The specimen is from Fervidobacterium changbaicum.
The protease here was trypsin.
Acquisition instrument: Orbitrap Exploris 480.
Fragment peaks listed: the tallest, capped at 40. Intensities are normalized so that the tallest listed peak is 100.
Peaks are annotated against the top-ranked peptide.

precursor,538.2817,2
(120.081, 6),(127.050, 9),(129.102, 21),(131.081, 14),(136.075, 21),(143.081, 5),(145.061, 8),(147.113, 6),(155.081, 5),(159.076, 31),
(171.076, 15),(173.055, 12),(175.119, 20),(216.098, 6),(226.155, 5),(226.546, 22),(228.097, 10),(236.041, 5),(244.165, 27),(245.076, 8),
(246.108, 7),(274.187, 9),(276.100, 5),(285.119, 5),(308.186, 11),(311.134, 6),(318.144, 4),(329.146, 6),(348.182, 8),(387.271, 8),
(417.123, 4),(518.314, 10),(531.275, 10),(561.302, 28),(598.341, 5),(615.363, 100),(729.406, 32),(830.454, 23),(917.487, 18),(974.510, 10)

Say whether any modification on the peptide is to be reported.
No reportable modification.

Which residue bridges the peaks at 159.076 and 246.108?
The spacing of 87.032 matches serine (S), whose residue mass is 87.032.

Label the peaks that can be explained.
* 127.050 = internal-GS-H2O
* 131.081 = a2
* 145.061 = internal-GS
* 159.076 = b2
* 175.119 = y1
* 216.098 = internal-TN
* 228.097 = b3-H2O
* 246.108 = b3
* 274.187 = y2
* 308.186 = y5^2
* 329.146 = b4-H2O
* 387.271 = y3
* 518.314 = y4
* 598.341 = y5-NH3
* 615.363 = y5
* 729.406 = y6
* 830.454 = y7
* 917.487 = y8
* 974.510 = y9

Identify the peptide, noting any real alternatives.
{"TGSTNPMIVR": 0.99}

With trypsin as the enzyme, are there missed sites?
Zero.